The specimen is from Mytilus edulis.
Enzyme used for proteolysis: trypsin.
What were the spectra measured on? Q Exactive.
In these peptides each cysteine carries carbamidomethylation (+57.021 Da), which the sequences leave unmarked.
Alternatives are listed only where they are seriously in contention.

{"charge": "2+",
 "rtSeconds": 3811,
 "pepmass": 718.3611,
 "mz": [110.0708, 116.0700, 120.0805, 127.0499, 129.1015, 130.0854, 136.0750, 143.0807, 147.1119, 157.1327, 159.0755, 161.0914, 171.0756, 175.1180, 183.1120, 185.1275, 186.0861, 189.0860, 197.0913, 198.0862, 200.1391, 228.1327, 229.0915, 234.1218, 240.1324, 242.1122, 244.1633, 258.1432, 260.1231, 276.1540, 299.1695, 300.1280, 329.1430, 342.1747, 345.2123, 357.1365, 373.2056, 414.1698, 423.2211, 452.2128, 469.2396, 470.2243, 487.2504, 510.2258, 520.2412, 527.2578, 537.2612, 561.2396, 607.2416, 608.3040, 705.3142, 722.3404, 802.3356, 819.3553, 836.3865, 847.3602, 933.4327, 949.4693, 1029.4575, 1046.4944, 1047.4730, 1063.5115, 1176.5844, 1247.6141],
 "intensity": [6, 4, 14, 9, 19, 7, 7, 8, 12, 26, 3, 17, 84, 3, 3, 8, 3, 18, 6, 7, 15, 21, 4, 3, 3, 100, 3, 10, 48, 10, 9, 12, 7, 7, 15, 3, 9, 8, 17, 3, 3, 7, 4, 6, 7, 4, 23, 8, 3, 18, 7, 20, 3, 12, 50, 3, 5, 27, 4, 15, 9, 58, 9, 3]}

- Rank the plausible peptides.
  TSAININNANFEK
Certainty: 0.99

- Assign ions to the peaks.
  120.0805  Imm-F
129.1015  y1-H2O
130.0854  y1-NH3
147.1119  y1
157.1327  int AI-CO
159.0755  int SA
161.0914  a2
171.0756  b2-H2O
185.1275  int AI
186.0861  int NA
189.0860  b2
200.1391  int IN-CO
228.1327  int IN
229.0915  int NN
242.1122  b3-H2O
258.1432  y2-H2O
260.1231  b3
276.1540  y2
299.1695  int AIN
300.1280  int NNA
342.1747  int NIN
345.2123  a4
373.2056  b4
414.1698  int NNAN
423.2211  y3
469.2396  b5-H2O
470.2243  b5-NH3
487.2504  b5
520.2412  y4-NH3
537.2612  y4
608.3040  y5
705.3142  y6-NH3
722.3404  y6
819.3553  y7-NH3
836.3865  y7
949.4693  y8
1046.4944  y9-NH3
1063.5115  y9
1176.5844  y10

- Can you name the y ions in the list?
  y1, y2, y3, y4, y5, y6, y7, y8, y9 and y10.